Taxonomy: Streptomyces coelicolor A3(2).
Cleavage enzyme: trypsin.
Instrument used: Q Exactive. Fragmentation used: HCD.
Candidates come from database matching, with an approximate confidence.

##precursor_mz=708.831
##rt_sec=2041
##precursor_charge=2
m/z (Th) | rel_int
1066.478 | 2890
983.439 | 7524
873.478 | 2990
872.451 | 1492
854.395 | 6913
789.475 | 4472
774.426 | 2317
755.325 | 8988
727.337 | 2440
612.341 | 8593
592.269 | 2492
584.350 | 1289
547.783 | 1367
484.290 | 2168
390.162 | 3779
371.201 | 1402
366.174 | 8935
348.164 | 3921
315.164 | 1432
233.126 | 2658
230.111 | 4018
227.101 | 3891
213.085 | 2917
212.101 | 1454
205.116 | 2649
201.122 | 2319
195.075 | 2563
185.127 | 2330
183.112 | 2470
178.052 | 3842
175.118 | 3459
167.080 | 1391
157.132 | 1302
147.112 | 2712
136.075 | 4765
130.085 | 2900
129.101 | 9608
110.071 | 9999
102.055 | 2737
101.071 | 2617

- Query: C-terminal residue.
  Residue: serine (S).

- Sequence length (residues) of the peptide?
  Length: 12 residues.

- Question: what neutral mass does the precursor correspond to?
  The calculation (m/z − 1.00728) × 2 returns 1415.647 Da.

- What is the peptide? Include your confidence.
  DIHPEYVETQVS, 99%

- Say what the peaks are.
  - 110.071: imm. H
- 755.325: b6+
- 366.174: b3+
- 983.439: b8+
- 854.395: b7+
- 136.075: imm. Y
- 230.111: int(TQ)
- 348.164: b3-H2O+
- 227.101: int(PE)
- 390.162: int(PEY)
- 1066.478: b9-H2O+
- 102.055: imm. E
- 205.116: y2+
- 101.071: imm. Q
- 592.269: b5+
- 727.337: a6+
- 201.122: a2+
- 212.101: int(TQ-H2O)
- 315.164: y3-H2O+